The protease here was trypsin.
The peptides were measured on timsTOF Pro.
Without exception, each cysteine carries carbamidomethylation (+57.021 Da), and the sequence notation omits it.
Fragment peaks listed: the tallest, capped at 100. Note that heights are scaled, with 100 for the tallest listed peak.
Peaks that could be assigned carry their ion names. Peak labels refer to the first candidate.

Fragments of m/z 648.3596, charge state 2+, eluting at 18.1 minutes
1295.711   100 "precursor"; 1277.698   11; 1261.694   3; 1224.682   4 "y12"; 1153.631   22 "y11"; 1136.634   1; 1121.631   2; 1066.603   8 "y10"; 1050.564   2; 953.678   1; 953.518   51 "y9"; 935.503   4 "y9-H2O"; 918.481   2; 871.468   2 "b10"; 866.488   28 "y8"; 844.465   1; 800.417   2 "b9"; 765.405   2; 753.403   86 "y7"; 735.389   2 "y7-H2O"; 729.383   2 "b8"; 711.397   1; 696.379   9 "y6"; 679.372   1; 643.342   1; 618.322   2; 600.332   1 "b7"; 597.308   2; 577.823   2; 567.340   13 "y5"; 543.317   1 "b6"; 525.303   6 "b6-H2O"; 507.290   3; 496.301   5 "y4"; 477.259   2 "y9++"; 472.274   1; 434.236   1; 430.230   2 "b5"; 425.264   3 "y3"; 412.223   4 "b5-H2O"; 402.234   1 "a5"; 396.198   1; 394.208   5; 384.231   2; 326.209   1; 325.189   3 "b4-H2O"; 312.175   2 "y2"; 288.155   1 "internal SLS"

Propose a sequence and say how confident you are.
AASLSIGEAAIHR, very high, 99%